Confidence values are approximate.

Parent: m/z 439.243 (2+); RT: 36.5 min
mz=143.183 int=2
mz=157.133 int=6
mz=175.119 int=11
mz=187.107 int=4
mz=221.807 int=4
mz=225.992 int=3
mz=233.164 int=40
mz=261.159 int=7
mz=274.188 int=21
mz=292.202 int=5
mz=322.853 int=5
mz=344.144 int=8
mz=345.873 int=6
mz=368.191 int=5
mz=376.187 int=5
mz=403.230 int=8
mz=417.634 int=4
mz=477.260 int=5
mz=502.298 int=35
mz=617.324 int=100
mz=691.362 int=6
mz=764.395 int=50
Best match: LFDVEVR (99%)
Monoisotopic mass: 876.4705 Da | Share of listed intensity explained: 84% | Order not fixed by the main ion series: none
Peak identities:
mz=143.183 int=2 ?
mz=157.133 int=6 ?
mz=175.119 int=11 y1
mz=187.107 int=4 ?
mz=221.807 int=4 ?
mz=225.992 int=3 ?
mz=233.164 int=40 a2
mz=261.159 int=7 b2
mz=274.188 int=21 y2
mz=292.202 int=5 ?
mz=322.853 int=5 ?
mz=344.144 int=8 internal DVE
mz=345.873 int=6 ?
mz=368.191 int=5 ?
mz=376.187 int=5 b3
mz=403.230 int=8 y3
mz=417.634 int=4 ?
mz=477.260 int=5 ?
mz=502.298 int=35 y4
mz=617.324 int=100 y5
mz=691.362 int=6 ?
mz=764.395 int=50 y6

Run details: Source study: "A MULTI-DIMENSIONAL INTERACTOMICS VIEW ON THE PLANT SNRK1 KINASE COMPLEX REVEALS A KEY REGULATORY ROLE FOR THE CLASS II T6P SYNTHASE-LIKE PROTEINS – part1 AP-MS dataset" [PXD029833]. This one is from Arabidopsis thaliana. The digest was prepared with trypsin.